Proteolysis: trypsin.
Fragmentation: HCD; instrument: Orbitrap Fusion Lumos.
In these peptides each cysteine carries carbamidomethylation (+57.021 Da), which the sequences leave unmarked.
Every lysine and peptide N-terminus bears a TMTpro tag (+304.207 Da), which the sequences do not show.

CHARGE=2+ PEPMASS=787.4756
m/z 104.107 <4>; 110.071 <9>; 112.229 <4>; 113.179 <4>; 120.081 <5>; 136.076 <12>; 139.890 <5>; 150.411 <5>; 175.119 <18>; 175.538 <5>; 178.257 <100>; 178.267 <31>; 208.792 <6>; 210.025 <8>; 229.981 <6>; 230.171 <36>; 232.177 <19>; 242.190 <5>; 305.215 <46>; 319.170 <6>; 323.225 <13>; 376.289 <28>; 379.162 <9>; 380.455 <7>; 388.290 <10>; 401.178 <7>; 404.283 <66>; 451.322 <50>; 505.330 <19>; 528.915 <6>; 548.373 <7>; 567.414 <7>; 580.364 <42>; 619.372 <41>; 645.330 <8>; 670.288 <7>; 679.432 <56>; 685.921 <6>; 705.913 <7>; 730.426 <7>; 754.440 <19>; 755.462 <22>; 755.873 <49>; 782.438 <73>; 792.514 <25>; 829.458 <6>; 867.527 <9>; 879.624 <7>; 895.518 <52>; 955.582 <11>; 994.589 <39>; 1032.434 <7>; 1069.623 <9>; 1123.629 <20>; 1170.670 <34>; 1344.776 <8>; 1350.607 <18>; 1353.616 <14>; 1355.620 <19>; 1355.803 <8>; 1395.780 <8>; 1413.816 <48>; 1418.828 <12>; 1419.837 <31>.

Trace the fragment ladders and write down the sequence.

A neutral mass of 1572.937 Da follows from the precursor at m/z 787.4756 with charge 2+.

The y-ion series, read from the C-terminus, with a start of 19.018 (water plus a proton):
y1 451.322: +432.304 = K(+304.21)
y2 580.364: +129.042 = E
y3 679.432: +99.068 = V
y4 792.514: +113.082 = L/I
y5 955.582: +163.068 = Y
y6 1069.623: +114.041 = N
y7 1170.670: +101.047 = T
End of the y ladder to MH+: 403.27 = V with the terminal +304.21

b series from the N-terminal end, starting value H+ (1.007):
b1 404.283: +403.276 = V with the terminal +304.21
b2 505.330: +101.047 = T
b3 619.372: +114.042 = N
b4 782.438: +163.066 = Y
b5 895.518: +113.080 = L/I
b6 994.589: +99.071 = V
b7 1123.629: +129.040 = E
Last b ion to whole peptide (MH+, less water): 432.30 = K(+304.21)

VTNYIVEK matches; calculated mass 1572.937 Da. The ladders do not distinguish L from I.

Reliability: very strong
Peaks accounted for:
y1 451.322
y2 580.364
y3 679.432
y4 792.514
y5 955.582
y6 1069.623
y7 1170.670
b1 404.283
b2 505.330
b3 619.372
b4 782.438
b5 895.518
b6 994.589
b7 1123.629
a1 376.289
a4 754.440
a5 867.527
int. TNY 379.162
Y immonium 136.076
whole tag 305.215